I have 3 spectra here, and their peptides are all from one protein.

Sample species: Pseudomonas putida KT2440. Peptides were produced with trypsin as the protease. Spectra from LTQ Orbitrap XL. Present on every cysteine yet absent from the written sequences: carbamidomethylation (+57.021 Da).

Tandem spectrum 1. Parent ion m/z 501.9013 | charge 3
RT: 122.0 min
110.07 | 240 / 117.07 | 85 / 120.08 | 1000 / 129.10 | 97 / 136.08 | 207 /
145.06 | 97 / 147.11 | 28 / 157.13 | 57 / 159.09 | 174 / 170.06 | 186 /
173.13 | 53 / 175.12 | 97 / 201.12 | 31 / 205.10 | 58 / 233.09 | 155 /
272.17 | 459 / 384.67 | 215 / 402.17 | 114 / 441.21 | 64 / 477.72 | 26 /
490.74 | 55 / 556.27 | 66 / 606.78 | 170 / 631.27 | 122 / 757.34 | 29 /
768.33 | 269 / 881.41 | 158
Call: SGFTMVLHDDEPR
P(correct): 0.99
Lower-ranked matches: n/a
Peak assignments: 110.07 imm H | 117.07 a2 | 120.08 imm F | 145.06 b2 | 175.12 y1 | 205.10 internal-TM-CO | 233.09 internal-TM | 272.17 y2 | 384.67 y6++ | 441.21 y7++ | 490.74 y8++ | 556.27 y9++ | 606.78 y10++ | 631.27 y5 | 768.33 y6 | 881.41 y7

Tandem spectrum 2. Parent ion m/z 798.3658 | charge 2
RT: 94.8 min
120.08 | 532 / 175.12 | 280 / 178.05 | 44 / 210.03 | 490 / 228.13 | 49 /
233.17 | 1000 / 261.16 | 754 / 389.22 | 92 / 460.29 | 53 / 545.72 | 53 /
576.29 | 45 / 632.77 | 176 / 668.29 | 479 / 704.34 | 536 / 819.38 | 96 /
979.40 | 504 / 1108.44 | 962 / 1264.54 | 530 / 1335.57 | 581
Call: FLAGVECDGATYHR
P(correct): 0.99
Lower-ranked matches: n/a
Peak assignments: 120.08 imm F | 175.12 y1 | 228.13 internal-AGV | 233.17 a2 | 261.16 b2 | 389.22 b4 | 545.72 y9-H2O++ | 576.29 y4 | 632.77 y11++ | 668.29 y12++ | 704.34 y6 | 819.38 y7 | 979.40 y8 | 1108.44 y9 | 1264.54 y11 | 1335.57 y12

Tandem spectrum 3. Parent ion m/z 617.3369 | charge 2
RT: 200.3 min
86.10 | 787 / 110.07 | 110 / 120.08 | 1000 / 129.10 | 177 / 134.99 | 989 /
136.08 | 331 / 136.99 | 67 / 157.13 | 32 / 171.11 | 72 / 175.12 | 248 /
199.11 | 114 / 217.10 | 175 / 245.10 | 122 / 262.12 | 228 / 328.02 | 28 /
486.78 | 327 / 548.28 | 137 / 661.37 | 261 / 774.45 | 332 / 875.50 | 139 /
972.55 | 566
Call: FNPTLIEMLR
P(correct): 0.99
Lower-ranked matches: n/a
Peak assignments: 86.10 imm L/I | 120.08 imm F | 171.11 internal-PT-CO | 175.12 y1 | 199.11 internal-PT | 245.10 b2-NH3 | 262.12 b2 | 486.78 y8++ | 548.28 y4 | 661.37 y5 | 774.45 y6 | 875.50 y7 | 972.55 y8

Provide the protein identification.
DNA helicase-related protein (PP_3691, Q88GN0).